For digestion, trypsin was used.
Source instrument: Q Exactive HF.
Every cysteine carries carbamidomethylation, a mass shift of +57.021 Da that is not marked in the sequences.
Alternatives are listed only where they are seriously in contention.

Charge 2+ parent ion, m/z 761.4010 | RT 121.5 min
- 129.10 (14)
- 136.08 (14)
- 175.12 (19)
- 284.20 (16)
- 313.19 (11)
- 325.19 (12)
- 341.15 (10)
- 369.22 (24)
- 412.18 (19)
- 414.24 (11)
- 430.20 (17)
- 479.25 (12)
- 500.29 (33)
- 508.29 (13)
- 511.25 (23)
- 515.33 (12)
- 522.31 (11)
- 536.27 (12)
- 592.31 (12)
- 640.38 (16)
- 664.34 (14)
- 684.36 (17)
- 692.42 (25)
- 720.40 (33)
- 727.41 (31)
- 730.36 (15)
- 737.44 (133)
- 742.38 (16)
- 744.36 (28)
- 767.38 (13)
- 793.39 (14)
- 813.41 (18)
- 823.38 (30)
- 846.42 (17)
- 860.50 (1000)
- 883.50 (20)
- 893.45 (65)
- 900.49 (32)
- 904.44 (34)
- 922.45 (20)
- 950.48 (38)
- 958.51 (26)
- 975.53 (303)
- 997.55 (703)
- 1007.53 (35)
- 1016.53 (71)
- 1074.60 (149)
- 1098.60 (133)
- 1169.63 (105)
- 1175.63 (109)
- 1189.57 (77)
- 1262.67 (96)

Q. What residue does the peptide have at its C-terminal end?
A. Arginine, i.e. R.

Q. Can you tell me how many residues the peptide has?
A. 15 residues in total.

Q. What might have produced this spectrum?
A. SATSTVDPAGILYAR
Assignment confidence: 99%

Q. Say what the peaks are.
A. 136.08 [immonium Y], 175.12 [y1], 284.20 [int GIL], 341.15 [int DPAG], 430.20 [b5-H2O], 522.31 [y4], 692.42 [y6], 860.50 [y8], 958.51 [y9-NH3], 975.53 [y9], 1074.60 [y10], 1175.63 [y11], 1262.67 [y12]

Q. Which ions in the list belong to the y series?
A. y1, y4, y6, y8, y9, y10, y11 and y12.